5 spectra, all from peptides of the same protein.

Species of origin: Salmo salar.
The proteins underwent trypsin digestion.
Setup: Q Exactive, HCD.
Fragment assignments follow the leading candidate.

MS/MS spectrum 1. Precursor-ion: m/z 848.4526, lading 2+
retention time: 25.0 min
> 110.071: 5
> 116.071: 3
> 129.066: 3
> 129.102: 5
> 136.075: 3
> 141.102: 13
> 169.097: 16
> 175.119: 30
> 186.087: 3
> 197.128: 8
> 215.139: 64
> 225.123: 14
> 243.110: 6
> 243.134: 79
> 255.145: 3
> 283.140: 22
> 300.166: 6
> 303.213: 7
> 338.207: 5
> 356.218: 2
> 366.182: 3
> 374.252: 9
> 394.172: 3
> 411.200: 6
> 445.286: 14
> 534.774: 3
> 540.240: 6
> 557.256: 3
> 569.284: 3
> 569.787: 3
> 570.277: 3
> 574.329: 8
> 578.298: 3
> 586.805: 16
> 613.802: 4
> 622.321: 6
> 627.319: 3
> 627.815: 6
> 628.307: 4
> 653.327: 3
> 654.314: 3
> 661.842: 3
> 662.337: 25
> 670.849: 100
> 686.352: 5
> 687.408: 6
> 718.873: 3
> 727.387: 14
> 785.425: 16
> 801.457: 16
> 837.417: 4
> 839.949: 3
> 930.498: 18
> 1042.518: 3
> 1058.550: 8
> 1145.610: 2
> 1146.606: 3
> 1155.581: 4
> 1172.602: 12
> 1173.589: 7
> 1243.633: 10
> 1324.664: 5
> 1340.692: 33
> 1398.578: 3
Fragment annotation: 175.119 (y(1)); 303.213 (y(2)); 374.252 (y(3)); 445.286 (y(4)); 574.329 (y(5)); 687.408 (y(6)); 801.457 (y(7)); 930.498 (y(8)); 1058.550 (y(9)); 1172.602 (y(10)); 586.805 (y(10)^2); 1243.633 (y(11)); 622.321 (y(11)^2); 1340.692 (y(12)); 670.849 (y(12)^2); 727.387 (y(13)^2); 243.134 (b(2)); 356.218 (b(3)); 1155.581 (y(10)-17); 578.298 (y(10)-17^2); 613.802 (y(11)-17^2); 661.842 (y(12)-18^2); 662.337 (y(12)-17^2); 718.873 (y(13)-17^2); 225.123 (b(2)-18); 338.207 (b(3)-18); 215.139 (a(2)); 839.949 (prec-17^2); 141.102 (int. PA-28); 169.097 (int. PA); 186.087 (int. AN); 243.110 (int. NQ); 283.140 (int. PAN); 411.200 (int. PANQ); 540.240 (int. PANQE)
Candidate peptides:
1. ELLPANQENLEAAKR - 99%

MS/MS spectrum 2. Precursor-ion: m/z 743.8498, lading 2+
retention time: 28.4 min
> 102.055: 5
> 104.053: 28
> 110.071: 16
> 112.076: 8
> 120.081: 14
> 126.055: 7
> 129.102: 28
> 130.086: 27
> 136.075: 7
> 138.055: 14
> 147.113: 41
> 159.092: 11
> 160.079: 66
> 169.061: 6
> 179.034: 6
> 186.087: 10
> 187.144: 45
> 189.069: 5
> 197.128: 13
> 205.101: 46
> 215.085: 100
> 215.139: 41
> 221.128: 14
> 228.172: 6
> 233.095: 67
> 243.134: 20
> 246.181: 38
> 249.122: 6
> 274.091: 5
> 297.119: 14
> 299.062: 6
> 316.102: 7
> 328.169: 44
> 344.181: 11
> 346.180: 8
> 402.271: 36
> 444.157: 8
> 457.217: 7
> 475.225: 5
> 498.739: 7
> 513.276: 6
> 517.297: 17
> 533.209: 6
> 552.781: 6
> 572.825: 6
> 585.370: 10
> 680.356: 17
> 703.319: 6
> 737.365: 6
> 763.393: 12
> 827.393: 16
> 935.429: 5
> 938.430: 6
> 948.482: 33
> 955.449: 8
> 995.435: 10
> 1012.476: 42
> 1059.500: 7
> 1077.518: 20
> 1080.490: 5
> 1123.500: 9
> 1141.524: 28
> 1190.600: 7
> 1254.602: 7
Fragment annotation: 147.113 (y(1)); 246.181 (y(2)); 402.271 (y(4)); 517.297 (y(5)); 680.356 (y(6)); 827.393 (y(7)); 955.449 (y(8)); 1012.476 (y(9)); 1141.524 (y(10)); 1254.602 (y(11)); 233.095 (b(2)); 346.180 (b(3)); 475.225 (b(4)); 129.102 (y(1)-18); 130.086 (y(1)-17); 228.172 (y(2)-18); 763.393 (y(7)-64); 938.430 (y(8)-17); 948.482 (y(9)-64); 1077.518 (y(10)-64); 1123.500 (y(10)-18); 1190.600 (y(11)-64); 215.085 (b(2)-18); 328.169 (b(3)-18); 205.101 (a(2)); 186.087 (int. GQ); 187.144 (int. TI-28); 197.128 (int. TI-18); 215.139 (int. TI); 243.134 (int. IE); 344.181 (int. TIE); 102.055 (imm(E)); 104.053 (imm(M)); 136.075 (imm(Y))
Candidate peptides:
1. MTIEGQM[Oxidation]YDGVVK - 99%

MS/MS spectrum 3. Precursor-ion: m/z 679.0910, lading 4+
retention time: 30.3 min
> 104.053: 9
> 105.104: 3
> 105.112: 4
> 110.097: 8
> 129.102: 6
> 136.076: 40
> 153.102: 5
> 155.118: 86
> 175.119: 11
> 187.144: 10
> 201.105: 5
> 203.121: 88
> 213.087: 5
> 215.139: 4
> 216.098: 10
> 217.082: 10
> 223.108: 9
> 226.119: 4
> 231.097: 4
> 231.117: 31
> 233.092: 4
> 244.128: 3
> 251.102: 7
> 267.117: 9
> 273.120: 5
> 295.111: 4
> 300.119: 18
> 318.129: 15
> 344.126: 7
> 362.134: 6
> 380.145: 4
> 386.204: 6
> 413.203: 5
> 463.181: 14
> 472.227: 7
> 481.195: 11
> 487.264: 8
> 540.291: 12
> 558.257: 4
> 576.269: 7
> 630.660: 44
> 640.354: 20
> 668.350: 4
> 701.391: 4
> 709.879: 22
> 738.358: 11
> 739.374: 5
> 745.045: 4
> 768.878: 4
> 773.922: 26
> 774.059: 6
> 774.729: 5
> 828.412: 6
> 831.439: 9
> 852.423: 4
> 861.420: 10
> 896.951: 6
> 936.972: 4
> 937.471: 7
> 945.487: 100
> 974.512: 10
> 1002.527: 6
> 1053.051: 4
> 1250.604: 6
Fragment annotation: 175.119 (y(1)); 640.354 (y(5)); 852.423 (y(7)); 540.291 (y(9)^2); 709.879 (y(12)^2); 773.922 (y(13)^2); 831.439 (y(14)^2); 896.951 (y(15)^2); 945.487 (y(16)^2); 630.660 (y(16)^3); 668.350 (y(17)^3); 745.045 (y(19)^3); 774.059 (y(20)^3); 828.412 (y(21)^3); 231.117 (b(2)); 738.358 (y(6)-17); 936.972 (y(16)-17^2); 203.121 (a(2)); 187.144 (int. TI-28); 213.087 (int. PD); 215.139 (int. TI); 217.082 (int. SE); 223.108 (int. YS-28); 231.097 (int. ET); 233.092 (int. YS-18); 244.128 (int. DK); 251.102 (int. YS); 267.117 (int. MY-28); 295.111 (int. MY); 300.119 (int. PDS); 318.129 (int. SET); 344.126 (int. PMD); 362.134 (int. YSE-18); 380.145 (int. YSE); 481.195 (int. YSET); 104.053 (imm(M)); 136.076 (imm(Y)); 937.471 (y(16)-17^2 iso1)
Candidate peptides:
1. VMYSETIPMDKPIEARPDSHIQR - 99%

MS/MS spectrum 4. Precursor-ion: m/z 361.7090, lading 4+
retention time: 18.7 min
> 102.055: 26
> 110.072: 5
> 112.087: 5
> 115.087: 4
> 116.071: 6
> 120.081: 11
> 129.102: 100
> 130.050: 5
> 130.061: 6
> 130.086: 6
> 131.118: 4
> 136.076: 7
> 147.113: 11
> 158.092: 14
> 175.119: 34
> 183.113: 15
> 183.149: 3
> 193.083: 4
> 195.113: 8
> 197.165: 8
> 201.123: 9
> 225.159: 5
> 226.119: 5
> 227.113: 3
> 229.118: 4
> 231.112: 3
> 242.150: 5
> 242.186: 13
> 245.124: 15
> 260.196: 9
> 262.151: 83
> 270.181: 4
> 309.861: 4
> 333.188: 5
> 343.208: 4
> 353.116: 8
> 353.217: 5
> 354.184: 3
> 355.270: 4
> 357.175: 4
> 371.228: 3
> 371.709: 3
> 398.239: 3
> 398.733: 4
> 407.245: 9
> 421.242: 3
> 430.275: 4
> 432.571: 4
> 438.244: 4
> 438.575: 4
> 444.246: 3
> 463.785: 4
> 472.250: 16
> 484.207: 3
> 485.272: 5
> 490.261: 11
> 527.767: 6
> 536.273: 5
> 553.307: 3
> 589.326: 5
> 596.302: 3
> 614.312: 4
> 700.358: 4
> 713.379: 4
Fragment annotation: 175.119 (y(1)); 262.151 (y(2)); 490.261 (y(4)); 589.326 (y(5)); 444.246 (y(11)^3); 242.186 (b(2)); 355.270 (b(3)); 158.092 (y(1)-17); 245.124 (y(2)-17); 343.208 (y(3)-18); 472.250 (y(4)-18); 700.358 (y(6)-18); 536.273 (y(9)-18^2); 225.159 (b(2)-17); 357.175 (int. IQD); 485.272 (int. KIQD); 102.055 (imm(E)); 112.087 (imm(R-17))
Candidate peptides:
1. LKIQDKEVEVSR - 99%

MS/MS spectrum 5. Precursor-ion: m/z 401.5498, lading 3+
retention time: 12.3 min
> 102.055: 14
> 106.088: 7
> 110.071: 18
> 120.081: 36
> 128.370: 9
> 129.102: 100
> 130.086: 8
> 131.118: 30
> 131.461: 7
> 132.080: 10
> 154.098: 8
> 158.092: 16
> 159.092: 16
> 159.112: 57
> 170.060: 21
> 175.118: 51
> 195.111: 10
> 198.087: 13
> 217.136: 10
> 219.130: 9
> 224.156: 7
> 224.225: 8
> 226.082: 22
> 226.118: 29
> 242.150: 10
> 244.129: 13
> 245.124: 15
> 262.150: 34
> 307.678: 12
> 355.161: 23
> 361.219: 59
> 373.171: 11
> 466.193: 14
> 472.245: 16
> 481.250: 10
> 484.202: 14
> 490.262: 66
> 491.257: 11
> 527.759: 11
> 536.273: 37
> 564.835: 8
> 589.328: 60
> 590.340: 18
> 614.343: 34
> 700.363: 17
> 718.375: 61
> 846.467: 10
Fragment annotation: 175.118 (y(1)); 262.150 (y(2)); 361.219 (y(3)); 490.262 (y(4)); 589.328 (y(5)); 718.375 (y(6)); 846.467 (y(7)); 481.250 (y(8)^2); 242.150 (b(2)); 158.092 (y(1)-17); 245.124 (y(2)-17); 700.363 (y(6)-18); 536.273 (y(9)-18^2); 244.129 (int. DK); 355.161 (int. DKE-18); 373.171 (int. DKE); 102.055 (imm(E))
Candidate peptides:
1. IQDKEVEVSR - 99%

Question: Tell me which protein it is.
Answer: Inter-alpha-trypsin inhibitor heavy chain H3 isoform X1 (LOC106583443, A0A1S3P657).

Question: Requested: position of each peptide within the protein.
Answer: MTIEGQMYDGVVK (81-93), ELLPANQENLEAAKR (322-336), VMYSETIPMDKPIEARPDSHIQR (508-530), LKIQDKEVEVSR (881-892), IQDKEVEVSR (883-892).

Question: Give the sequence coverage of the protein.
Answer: 63 of the 929 residues, or 7%.